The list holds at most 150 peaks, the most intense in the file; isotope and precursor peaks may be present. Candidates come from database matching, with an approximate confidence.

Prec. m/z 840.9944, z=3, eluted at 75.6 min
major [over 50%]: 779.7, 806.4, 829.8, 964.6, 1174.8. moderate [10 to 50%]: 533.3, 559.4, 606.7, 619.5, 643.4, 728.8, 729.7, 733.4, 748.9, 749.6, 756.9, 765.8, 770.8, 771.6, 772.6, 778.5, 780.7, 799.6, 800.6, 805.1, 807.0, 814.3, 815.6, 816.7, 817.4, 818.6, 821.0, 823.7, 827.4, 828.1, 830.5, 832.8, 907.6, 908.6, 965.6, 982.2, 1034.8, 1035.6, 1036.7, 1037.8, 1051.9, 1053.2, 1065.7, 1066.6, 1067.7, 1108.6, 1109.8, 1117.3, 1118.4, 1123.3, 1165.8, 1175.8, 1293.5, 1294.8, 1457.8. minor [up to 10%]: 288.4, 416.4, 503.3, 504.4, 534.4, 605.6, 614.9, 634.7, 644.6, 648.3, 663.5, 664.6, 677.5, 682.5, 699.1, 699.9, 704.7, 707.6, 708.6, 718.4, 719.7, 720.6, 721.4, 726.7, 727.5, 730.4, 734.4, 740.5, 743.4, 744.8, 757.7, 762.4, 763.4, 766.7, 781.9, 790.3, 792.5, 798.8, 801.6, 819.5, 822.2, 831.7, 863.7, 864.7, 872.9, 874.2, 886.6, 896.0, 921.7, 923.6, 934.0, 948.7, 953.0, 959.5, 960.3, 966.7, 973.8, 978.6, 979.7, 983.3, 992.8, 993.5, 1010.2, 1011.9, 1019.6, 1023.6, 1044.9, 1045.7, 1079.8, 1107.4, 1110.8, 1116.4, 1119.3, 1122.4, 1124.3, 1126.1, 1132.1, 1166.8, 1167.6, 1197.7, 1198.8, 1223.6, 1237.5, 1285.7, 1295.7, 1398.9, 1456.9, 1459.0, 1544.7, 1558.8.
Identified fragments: 288.4 y2 +LR, 416.4 y3 +Q, 503.3 y4 +S, 663.5 y5 +C(+57.02), 778.5 y6 +D, 907.6 y7 +E, 964.6 y8 +G, 1065.7 y9 +T, 614.9 y10^2 +Y, 1285.7 y11 +G, 643.4 y11^2, 765.8 y13^2 +DE, 982.2 y16^2 +C(+71.04)VC(+57.02), 559.4 b5, 733.4 b6 +C(+71.04), 1107.4 b9 +VC(+57.02)D, 1293.5 b11 +EG, 1456.9 b12 +Y, 728.8 b12^2, 779.7 b13^2 +T, 1010.2 b17^2, 815.6 b7-NH3, 734.4 b6+i, 965.6 y8+i
Proposed sequence: C(+57.02)VNGQC(+71.04)VC(+57.02)DEGYTGEDC(+57.02)SQLR 90%
Modified residues: carbamidomethylation on C1, propionamide on C6, carbamidomethylation on C8 and carbamidomethylation on C17; Precursor mass error: -6.4 ppm; Intensity explained: 21%; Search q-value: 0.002; From protein: Tenascin (TNC, P24821); Position in protein: 418-438; Measured neutral mass: 2519.961 Da; Stretches of unproven order: C1-Q5, V7-C8, L20-R21

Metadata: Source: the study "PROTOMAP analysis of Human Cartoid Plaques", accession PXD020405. Taxon: Homo sapiens. Sample details: material: carotid atherosclerotic plaque tissue; clinical group: carotid atherosclerosis; method: SDS-PAGE in-gel tryptic digest, label-free LC-MS/MS; fraction: gel band 1. The sample was digested using trypsin. Tandem mass spectra were obtained by CID. Low-resolution MS/MS; allow 0.5 m/z on fragment masses.